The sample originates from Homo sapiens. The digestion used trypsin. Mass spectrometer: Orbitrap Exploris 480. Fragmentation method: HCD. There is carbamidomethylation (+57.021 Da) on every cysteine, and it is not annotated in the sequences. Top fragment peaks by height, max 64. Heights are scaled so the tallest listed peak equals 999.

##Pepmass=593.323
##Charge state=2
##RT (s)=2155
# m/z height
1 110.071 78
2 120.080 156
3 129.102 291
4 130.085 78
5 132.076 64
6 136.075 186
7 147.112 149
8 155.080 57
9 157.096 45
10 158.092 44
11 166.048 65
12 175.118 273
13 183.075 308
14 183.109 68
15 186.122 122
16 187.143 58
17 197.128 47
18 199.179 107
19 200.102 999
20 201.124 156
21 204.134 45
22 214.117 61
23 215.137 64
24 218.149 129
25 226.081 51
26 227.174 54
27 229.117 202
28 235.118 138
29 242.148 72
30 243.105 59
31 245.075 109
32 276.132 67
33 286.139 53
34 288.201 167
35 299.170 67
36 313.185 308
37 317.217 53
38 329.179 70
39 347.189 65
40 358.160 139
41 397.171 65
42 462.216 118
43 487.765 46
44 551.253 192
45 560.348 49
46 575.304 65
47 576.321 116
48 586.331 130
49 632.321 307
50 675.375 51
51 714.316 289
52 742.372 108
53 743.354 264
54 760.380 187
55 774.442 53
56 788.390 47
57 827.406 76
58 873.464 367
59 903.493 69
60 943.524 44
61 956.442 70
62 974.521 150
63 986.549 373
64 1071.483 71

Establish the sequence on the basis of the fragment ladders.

The 2+ precursor at m/z 593.323 corresponds to a neutral mass of 1184.631 Da.

For the y series, read from the C-terminus and start from water plus a proton (19.018):
y1 147.112: +128.094 = K
y2 218.149: +71.037 = A
y3 347.189: +129.040 = E
y4 462.216: +115.027 = D
y5 575.304: +113.088 = L/I
y6 632.321: +57.017 = G
y7 760.380: +128.059 = Q
y8 873.464: +113.084 = L/I
y9 986.549: +113.085 = L/I
Subtracting the last y ion from MH+: 199.09 = a mass that would fit A + Q

b ions read from the N-terminal end; the starting point is a proton (1.007):
b2 200.102: +199.095 = a mass that would fit A + Q
b3 313.185: +113.083 = L/I

Result: (199.095 Da)LLQGLDEAK, incomplete where a mass is shown. Read L as L or I.

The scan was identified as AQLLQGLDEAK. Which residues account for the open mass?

199.095 Da is AQ, whose residues add up to 199.096.
Calculated mass 1184.640 Da; observed 1184.631 Da.

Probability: 99%
Interpreted peaks: y1-18 at 129.102, y1-17 at 130.085, y1 at 147.112, b2-17 at 183.075, internal-LL-28 at 199.179, b2 at 200.102, y2-17 at 201.124, y2 at 218.149, internal-LL at 227.174, internal-LD at 229.117, internal-QL at 242.148, internal-DE at 245.075, internal-GLD at 286.139, internal-LQG at 299.170, b3 at 313.185, y3-18 at 329.179, y3 at 347.189, internal-LDE at 358.160, y4 at 462.216, y5 at 575.304, y6 at 632.321, y7-18 at 742.372, y7-17 at 743.354, y7 at 760.380, y8 at 873.464, y9 at 986.549